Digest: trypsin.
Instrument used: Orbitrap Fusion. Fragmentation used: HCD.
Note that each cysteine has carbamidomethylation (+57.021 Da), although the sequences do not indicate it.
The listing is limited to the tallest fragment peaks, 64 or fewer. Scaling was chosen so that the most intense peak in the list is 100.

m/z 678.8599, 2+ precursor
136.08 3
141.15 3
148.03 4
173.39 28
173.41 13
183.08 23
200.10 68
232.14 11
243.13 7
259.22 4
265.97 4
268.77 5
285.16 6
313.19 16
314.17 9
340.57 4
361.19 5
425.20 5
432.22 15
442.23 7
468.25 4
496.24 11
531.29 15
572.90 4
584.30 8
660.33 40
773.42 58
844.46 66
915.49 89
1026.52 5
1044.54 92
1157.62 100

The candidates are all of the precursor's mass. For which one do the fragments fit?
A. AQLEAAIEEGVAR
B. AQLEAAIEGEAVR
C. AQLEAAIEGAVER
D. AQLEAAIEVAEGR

Answer: D
Matched b and y ions: 11 for A, 11 for B, 11 for C and 14 for D.

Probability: 99%
Peak labels: 183.08 b2-NH3+, 200.10 b2+, 232.14 y2+, 243.13 int(LE), 313.19 b3+, 314.17 int(LEA), 361.19 y3+, 425.20 b4-NH3+, 432.22 y4+, 442.23 b4+, 496.24 b5-NH3+, 531.29 y5+, 584.30 b6+, 660.33 y6+, 773.42 y7+, 844.46 y8+, 915.49 y9+, 1026.52 y10-H2O+, 1044.54 y10+, 1157.62 y11+